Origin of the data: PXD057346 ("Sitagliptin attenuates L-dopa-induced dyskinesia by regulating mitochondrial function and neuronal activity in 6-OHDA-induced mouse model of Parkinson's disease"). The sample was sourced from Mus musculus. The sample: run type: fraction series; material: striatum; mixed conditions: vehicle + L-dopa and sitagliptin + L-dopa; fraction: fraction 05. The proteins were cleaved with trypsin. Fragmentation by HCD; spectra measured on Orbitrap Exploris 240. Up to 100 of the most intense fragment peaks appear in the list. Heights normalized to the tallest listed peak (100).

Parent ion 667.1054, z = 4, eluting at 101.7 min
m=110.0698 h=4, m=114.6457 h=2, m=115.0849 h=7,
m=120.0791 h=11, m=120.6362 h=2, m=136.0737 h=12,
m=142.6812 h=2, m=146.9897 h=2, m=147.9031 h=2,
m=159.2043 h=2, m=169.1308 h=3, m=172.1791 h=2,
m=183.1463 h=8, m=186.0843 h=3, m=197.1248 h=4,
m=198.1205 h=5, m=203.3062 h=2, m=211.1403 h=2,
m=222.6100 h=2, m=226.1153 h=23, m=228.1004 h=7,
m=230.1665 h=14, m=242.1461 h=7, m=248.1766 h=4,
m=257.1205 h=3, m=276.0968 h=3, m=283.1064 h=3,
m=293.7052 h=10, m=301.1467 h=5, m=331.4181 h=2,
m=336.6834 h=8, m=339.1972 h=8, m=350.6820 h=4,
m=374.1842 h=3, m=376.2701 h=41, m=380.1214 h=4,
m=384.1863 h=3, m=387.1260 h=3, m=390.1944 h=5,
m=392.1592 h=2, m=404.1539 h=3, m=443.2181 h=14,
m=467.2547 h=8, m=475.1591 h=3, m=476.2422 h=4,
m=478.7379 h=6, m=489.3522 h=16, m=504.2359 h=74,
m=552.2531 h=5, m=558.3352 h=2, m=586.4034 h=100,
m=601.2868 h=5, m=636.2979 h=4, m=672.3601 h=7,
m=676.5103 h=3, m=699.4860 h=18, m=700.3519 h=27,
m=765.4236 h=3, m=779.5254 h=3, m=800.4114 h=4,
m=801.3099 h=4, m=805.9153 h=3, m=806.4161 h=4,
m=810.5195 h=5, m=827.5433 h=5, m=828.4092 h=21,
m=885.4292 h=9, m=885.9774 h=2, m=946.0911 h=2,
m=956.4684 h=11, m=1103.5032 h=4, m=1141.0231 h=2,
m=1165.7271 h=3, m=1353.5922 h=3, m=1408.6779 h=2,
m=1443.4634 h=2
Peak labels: y1 376.2701; y2 489.3522; y3 586.4034; y3++ 293.7052; y4 699.4860; y5 827.5433; y8 1165.7271; b1 390.1944; b2 504.2359; b3 601.2868; b4 700.3519; b5 828.4092; b6 885.4292; b7 956.4684; b8 1103.5032; b10 1353.5922; y5-NH3 810.5195; a2 476.2422; a4 672.3601; a5 800.4114; internal PV-CO 169.1308; internal LP-CO 183.1463; internal QG 186.0843; internal PV 197.1248; internal PQ-CO 198.1205; internal LP 211.1403; internal PQ 226.1153; internal QI 242.1461; internal QGA 257.1205; internal GAM[Oxidation] 276.0968; internal PQI 339.1972; internal QGAM[Oxidation] 404.1539; internal PQIQ 467.2547; imm F 120.0791; imm Y 136.0737; cleaved tag 230.1665
Sequence: [TMT6plex]-C[Carbamidomethyl]NPVQGAM[Oxidation]YSFPQIQLPLK[TMT6plex]
Estimated confidence: 0.99
Competing matches: -
Calculated monoisotopic mass: 2664.4173 Da
Mass error: -9.3 ppm
Matched intensity: 77%
Source protein: Alanine aminotransferase 1 (Gpt, Q8QZR5)
Location: 405-423
Organism: Mus musculus
Neutral mass: 2664.392 Da
Order not fixed by the main ion series: Y9-S10, P12-I14